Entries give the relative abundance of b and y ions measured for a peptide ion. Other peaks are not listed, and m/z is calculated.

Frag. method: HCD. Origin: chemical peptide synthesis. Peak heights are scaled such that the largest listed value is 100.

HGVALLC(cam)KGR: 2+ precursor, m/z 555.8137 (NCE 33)
973.561: 100.00 = y9
817.471: 86.52 = y7
195.088: 82.86 = b2
916.540: 57.52 = y8
294.156: 40.92 = b3
487.284: 30.98 = y9²⁺
175.119: 30.76 = y1
746.434: 29.88 = y6
633.350: 29.52 = y5
365.193: 21.59 = b4
478.277: 19.19 = b5
520.266: 17.76 = y4
232.140: 9.56 = y2
751.392: 5.52 = b7
360.235: 5.51 = y3
591.361: 4.95 = b6
458.773: 3.94 = y8²⁺

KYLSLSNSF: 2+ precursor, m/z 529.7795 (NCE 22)
166.086: 100.00 = y1
893.473: 75.93 = b8
605.366: 41.14 = b5
253.118: 34.69 = y2
806.441: 33.98 = b7
405.250: 30.18 = b3
447.240: 28.39 = b8²⁺
692.398: 26.20 = b6
454.193: 17.16 = y4
654.309: 13.99 = y6
367.161: 8.31 = y3
492.282: 8.09 = b4
292.166: 5.28 = b2
567.277: 4.98 = y5
767.393: 4.48 = y7
403.724: 2.66 = b7²⁺

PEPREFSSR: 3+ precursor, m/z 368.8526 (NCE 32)
439.728: 100.00 = y7²⁺
504.249: 12.32 = y8²⁺
175.119: 5.31 = y1
625.294: 4.82 = y5
496.251: 4.65 = y4
227.103: 4.13 = b2
349.183: 3.22 = y3
391.201: 1.80 = y6²⁺
262.151: 1.31 = y2
422.203: 0.80 = b7²⁺
609.299: 0.70 = b5

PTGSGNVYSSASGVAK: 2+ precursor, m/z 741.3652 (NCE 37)
869.436: 100.00 = y9
147.113: 86.47 = y1
218.150: 81.40 = y2
706.373: 66.70 = y8
374.240: 61.13 = y4
199.108: 56.15 = b2
461.272: 46.07 = y5
514.226: 37.60 = b6
256.129: 36.60 = b3
613.294: 34.50 = b7
619.341: 33.96 = y7
532.309: 32.54 = y6
343.161: 29.39 = b4
1283.623: 20.61 = y14
968.505: 20.50 = y10
1384.670: 15.52 = y15
317.218: 14.25 = y3
1226.601: 13.24 = y13
1108.491: 11.95 = b12

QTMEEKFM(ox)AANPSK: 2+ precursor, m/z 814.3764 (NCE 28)
331.198: 100.00 = y3
881.419: 36.87 = y8
750.347: 33.69 = y13²⁺
699.823: 31.91 = y12²⁺
1297.555: 25.56 = b11
230.114: 25.34 = b2
734.350: 22.47 = y7
1267.599: 16.28 = y11
445.241: 16.05 = y4
234.145: 15.86 = y2
1009.514: 15.44 = y9
1183.512: 15.20 = b10
1398.639: 14.14 = y12
147.113: 8.75 = y1

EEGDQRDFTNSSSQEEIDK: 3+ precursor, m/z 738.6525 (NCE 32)
316.114: 100.00 = b3
848.400: 75.05 = y7
935.432: 67.63 = y8
262.140: 64.36 = y2
1022.464: 54.39 = y9
978.432: 50.73 = y17²⁺
633.309: 38.45 = y5
147.113: 37.87 = y1
375.224: 36.25 = y3
259.092: 35.33 = b2
761.368: 28.69 = y6
1136.507: 25.32 = y10
892.408: 24.19 = y15²⁺
504.266: 23.41 = y4
1078.444: 16.69 = b9
977.396: 14.44 = b8
1034.422: 11.72 = b18²⁺
1237.554: 8.92 = y11
715.301: 8.39 = b6

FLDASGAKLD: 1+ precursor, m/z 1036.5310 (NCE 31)
375.224: 100.00 = y3
903.493: 94.43 = b9
376.187: 93.51 = b3
503.282: 51.61 = y5
662.314: 44.73 = b7
590.314: 41.77 = y6
591.277: 36.11 = b6
776.378: 30.71 = y8
790.409: 27.51 = b8
661.352: 26.03 = y7
261.160: 24.87 = b2
446.261: 24.38 = y4
447.224: 23.06 = b4
247.129: 16.20 = y2

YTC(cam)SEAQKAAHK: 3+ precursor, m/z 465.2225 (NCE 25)
565.275: 100.00 = y10²⁺
615.798: 48.58 = y11²⁺
265.118: 18.05 = b2
485.259: 16.52 = y9²⁺
147.113: 2.07 = y1
554.341: 1.79 = y5
426.246: 1.64 = y4

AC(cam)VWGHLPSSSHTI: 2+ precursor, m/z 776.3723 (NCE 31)
232.075: 100.00 = b2
728.357: 97.22 = y7
824.387: 71.63 = b7
711.303: 63.43 = b6
331.143: 44.56 = b3
1035.522: 31.42 = y10
1221.601: 24.60 = y11
841.441: 22.58 = y8
710.825: 19.07 = b13²⁺
1182.536: 17.25 = b11
660.301: 16.91 = b12²⁺
978.500: 16.10 = y9
370.208: 14.49 = y3
574.244: 13.67 = b5
233.150: 13.15 = y2
517.223: 10.92 = b4
1320.670: 8.06 = y12
1095.504: 6.52 = b10
611.304: 4.51 = y11²⁺
631.305: 3.85 = y6
544.273: 3.81 = y5
1008.472: 3.70 = b9
457.241: 3.12 = y4
132.102: 1.38 = y1

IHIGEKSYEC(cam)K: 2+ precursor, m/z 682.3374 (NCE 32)
251.150: 100.00 = b2
625.795: 41.80 = y10²⁺
1113.525: 37.52 = y9
1000.440: 32.96 = y8
364.234: 26.51 = b3
307.143: 24.37 = y2
686.281: 12.45 = y5
814.376: 7.66 = y6
557.266: 5.98 = y9²⁺
599.249: 5.89 = y4
147.113: 5.56 = y1
472.213: 5.36 = y7²⁺
436.186: 4.50 = y3
1057.531: 4.43 = b9
550.298: 3.52 = b5
1217.562: 3.27 = b10
609.285: 3.14 = b10²⁺
943.419: 2.34 = y7
421.256: 2.25 = b4
1250.583: 1.18 = y10
928.489: 0.85 = b8
500.724: 0.81 = y8²⁺
765.425: 0.54 = b7

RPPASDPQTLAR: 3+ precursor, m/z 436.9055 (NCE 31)
624.310: 100.00 = b6
460.288: 60.35 = y4
343.203: 23.72 = y6²⁺
588.346: 17.53 = y5
175.119: 16.72 = y1
685.399: 16.16 = y6
359.240: 15.86 = y3
509.283: 12.65 = b5
422.251: 12.43 = b4
254.161: 10.60 = b2
246.156: 9.44 = y2
361.185: 4.78 = b7²⁺
721.363: 4.67 = b7
176.111: 4.22 = b3²⁺
255.145: 3.88 = b5²⁺
849.421: 2.97 = b8
312.659: 2.16 = b6²⁺
211.629: 1.95 = b4²⁺
475.738: 1.18 = b9²⁺
400.717: 0.85 = y7²⁺

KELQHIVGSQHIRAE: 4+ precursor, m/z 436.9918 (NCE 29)
498.765: 100.00 = y9²⁺
449.230: 42.33 = y8²⁺
488.283: 41.53 = y4
539.622: 29.13 = y14³⁺
636.346: 26.93 = b5
625.342: 25.63 = y5
555.307: 25.54 = y10²⁺
313.174: 22.41 = y5²⁺
375.199: 21.19 = y3
318.677: 15.11 = b5²⁺
416.227: 14.88 = y11³⁺
496.607: 14.51 = y13³⁺
623.836: 14.33 = y11²⁺
897.454: 9.62 = y8
420.720: 7.70 = y7²⁺
496.780: 5.75 = b9²⁺
148.060: 4.98 = y1
560.809: 3.89 = b10²⁺
996.522: 3.82 = y9
687.865: 3.01 = y12²⁺
424.753: 2.73 = b7²⁺
377.204: 2.52 = y6²⁺
753.400: 2.51 = y6
749.430: 2.29 = b6
840.432: 2.19 = y7
258.145: 2.01 = b2
219.098: 1.79 = y2
458.913: 1.71 = y12³⁺
370.540: 1.48 = y10³⁺
371.229: 1.24 = b3
629.339: 1.07 = b11²⁺
331.522: 0.81 = b9³⁺